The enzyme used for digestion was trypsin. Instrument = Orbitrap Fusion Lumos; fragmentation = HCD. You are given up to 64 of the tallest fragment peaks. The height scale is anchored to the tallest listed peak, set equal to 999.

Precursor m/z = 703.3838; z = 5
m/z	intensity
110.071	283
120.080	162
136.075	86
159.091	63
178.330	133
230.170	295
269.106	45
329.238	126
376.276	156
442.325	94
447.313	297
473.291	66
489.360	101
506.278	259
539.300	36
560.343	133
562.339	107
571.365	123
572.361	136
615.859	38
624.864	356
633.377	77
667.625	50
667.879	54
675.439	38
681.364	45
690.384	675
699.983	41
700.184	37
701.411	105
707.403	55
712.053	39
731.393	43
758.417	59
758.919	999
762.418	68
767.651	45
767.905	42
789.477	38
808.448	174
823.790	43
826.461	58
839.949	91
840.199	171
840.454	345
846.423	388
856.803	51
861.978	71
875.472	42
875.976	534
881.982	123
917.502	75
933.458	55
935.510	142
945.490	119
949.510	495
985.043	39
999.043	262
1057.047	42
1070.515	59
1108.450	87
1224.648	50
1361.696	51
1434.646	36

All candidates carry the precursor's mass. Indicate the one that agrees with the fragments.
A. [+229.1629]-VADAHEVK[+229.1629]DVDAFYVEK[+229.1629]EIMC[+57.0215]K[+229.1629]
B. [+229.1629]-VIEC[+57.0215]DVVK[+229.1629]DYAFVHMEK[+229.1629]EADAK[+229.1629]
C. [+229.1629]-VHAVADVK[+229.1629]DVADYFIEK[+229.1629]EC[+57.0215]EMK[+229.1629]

B = [+229.1629]-VIEC[+57.0215]DVVK[+229.1629]DYAFVHMEK[+229.1629]EADAK[+229.1629]. Number of matched b and y ions: 3 for A, 28 for B and 2 for C.

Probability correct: 99%
Ions assigned:
imm(H): 110.071
imm(F): 120.080
imm(Y): 136.075
whole tag: 230.170
internal HM: 269.106
b1: 329.238
y1: 376.276
b2: 442.325
y2: 447.313
internal K[+229.1629]D: 473.291
y9³⁺: 506.278
y10³⁺: 539.300
y6²⁺: 560.343
y3: 562.339
b3: 571.365
internal VK[+229.1629]D: 572.361
y7-H2O²⁺: 615.859
y7²⁺: 624.864
y4: 633.377
y8²⁺: 690.384
prec-NH3⁵⁺: 699.983
prec-NH3⁵⁺ isotope: 700.184
b8²⁺: 701.411
b14³⁺: 712.053
b4: 731.393
b9²⁺: 758.919
y5: 762.418
y10²⁺: 808.448
y15³⁺: 823.790
b10²⁺: 840.454
b5: 846.423
y16³⁺: 856.803
b11²⁺: 875.976
y11²⁺: 881.982
y12²⁺: 917.502
b6: 945.490
b12²⁺: 949.510
b13²⁺: 999.043